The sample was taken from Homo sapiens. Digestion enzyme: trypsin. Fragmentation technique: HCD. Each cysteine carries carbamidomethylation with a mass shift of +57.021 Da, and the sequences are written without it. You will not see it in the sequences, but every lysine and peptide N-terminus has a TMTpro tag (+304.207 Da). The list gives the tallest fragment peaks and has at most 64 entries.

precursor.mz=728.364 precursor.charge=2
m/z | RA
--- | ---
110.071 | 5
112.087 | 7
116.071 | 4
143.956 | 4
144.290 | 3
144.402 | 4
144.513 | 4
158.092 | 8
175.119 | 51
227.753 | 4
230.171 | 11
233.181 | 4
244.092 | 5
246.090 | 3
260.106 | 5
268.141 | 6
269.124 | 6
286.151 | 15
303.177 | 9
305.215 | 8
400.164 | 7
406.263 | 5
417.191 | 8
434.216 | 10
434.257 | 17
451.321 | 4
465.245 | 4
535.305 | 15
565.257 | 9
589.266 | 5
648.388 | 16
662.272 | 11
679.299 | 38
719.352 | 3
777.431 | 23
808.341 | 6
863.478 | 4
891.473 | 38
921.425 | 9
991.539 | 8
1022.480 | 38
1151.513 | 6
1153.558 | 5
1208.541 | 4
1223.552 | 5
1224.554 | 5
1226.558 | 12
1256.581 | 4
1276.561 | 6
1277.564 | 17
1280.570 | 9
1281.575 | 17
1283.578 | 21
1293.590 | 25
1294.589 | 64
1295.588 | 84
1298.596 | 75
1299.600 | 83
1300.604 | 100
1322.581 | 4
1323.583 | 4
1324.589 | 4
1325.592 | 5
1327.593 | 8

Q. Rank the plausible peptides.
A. ETLENMMQR
Reliability: almost certain, 99%

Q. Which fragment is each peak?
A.
175.12: y1
679.30: y5
891.47: b5
1022.48: y8
777.43: b4
434.26: b1
648.39: b3
535.31: b2
286.15: y2-NH3
662.27: y5-NH3
434.22: y3
921.43: y7
565.26: y4
303.18: y2
158.09: y1-NH3
305.22: whole tag
417.19: y3-NH3
112.09: imm(R-NH3)
808.34: y6
1153.56: b7
406.26: a1
863.48: a5